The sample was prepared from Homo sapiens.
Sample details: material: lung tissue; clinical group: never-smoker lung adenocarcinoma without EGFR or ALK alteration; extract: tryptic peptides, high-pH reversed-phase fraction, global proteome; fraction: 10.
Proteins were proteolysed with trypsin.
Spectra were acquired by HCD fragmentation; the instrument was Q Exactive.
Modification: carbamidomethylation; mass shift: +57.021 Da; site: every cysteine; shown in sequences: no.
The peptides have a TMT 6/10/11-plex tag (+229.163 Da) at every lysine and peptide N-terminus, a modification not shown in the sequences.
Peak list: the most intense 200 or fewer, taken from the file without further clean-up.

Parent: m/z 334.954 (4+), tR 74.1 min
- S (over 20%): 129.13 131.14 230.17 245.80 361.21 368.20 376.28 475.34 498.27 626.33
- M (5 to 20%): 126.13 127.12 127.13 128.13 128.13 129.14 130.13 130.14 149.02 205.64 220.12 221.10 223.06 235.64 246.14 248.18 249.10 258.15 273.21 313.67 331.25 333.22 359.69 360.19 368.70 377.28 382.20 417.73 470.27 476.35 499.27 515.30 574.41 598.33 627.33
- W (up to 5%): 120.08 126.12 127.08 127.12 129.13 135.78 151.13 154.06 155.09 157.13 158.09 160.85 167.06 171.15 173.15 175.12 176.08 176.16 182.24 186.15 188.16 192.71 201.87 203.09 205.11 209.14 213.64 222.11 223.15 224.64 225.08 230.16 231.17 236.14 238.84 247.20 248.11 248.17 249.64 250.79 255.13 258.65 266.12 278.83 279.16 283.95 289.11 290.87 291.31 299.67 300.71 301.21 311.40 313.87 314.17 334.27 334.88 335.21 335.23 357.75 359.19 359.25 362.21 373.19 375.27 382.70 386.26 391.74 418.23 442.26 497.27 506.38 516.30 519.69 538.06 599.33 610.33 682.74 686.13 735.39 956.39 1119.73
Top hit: MHQHVVK
Probability correct: 99%
Alternatives: none close
Mods: only the fixed ones | Calculated monoisotopic mass: 1335.7851 Da | Matched intensity: 64% | Bond coverage: 6 of 6 | Protein: Type 1 phosphatidylinositol 4,5-bisphosphate 4-phosphatase (PIP4P1, Q86T03) | Location: 97-103 | Order taken from the database: none
Ion assignments:
- tag reporter, 126.12
- tag reporter, 126.13
- tag reporter, 127.12
- tag reporter, 127.12
- tag reporter, 127.13
- tag reporter, 128.13
- tag reporter, 128.13
- tag reporter, 129.13
- tag reporter, 129.13
- tag reporter, 129.14
- tag reporter, 130.13
- tag reporter, 130.14
- tag reporter, 131.14
- cleaved tag, 230.17
- cleaved tag M+1, 231.17
- b(2)++, 249.64
- b(4)+++, 255.13
- int. HQ, 266.12
- b(3)++, 313.67
- b(3)++ M+1, 314.17
- a(1), 333.22
- y(1)-NH3, 359.25
- b(1), 361.21
- b(1) M+1, 362.21
- b(4)-H2O++, 373.19
- y(1), 376.28
- y(1) M+1, 377.28
- b(4)++, 382.20
- b(4)++ M+1, 382.70
- a(2), 470.27
- y(2), 475.34
- y(2) M+1, 476.35
- b(2), 498.27
- b(2) M+1, 499.27
- y(3), 574.41
- a(3), 598.33
- a(3) M+1, 599.33
- b(3), 626.33
- b(3) M+1, 627.33